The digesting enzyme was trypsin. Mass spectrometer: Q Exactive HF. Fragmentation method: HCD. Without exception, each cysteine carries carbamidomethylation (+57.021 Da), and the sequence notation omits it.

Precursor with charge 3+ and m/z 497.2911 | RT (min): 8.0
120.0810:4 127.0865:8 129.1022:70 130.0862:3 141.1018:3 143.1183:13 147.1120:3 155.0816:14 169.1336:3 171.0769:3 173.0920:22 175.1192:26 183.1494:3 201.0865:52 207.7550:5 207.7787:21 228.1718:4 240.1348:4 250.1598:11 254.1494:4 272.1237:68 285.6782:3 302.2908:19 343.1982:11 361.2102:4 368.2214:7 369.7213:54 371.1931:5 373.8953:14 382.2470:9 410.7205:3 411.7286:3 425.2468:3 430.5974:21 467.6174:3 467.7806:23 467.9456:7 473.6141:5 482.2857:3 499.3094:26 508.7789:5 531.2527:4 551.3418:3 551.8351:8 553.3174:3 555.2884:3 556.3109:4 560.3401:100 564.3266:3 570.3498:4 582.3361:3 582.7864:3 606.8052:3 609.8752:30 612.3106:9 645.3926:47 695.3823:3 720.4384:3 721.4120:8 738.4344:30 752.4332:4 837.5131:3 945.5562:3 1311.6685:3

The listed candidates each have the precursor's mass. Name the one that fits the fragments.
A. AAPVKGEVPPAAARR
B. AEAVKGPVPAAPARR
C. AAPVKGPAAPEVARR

Candidate B, AEAVKGPVPAAPARR. Matched b and y fragment ions: 7 for A, 18 for B and 2 for C.

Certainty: confident, 99%
Peaks accounted for: 560.3401 y11++; 272.1237 b3; 369.7213 y7++; 201.0865 b2; 645.3926 y13++; 738.4344 y7; 609.8752 y12++; 175.1192 y1; 499.3094 y4; 467.7806 y9++; 173.0920 a2; 430.5974 y13+++; 155.0816 int GP; 250.1598 y4++; 343.1982 a4; 382.2470 int VKGP; 721.4120 y7-NH3; 551.8351 y11-NH3++; 127.0865 int GP-CO; 371.1931 b4; 473.6141 y14+++; 228.1718 int VK; 752.4332 b8; 240.1348 int PAA; 556.3109 b6; 570.3498 y5; 254.1494 int GPV; 361.2102 y7-NH3++; 482.2857 y4-NH3; 425.2468 b9++; 837.5131 y8; 564.3266 int PAAPAR; 285.6782 y5++; 553.3174 y5-NH3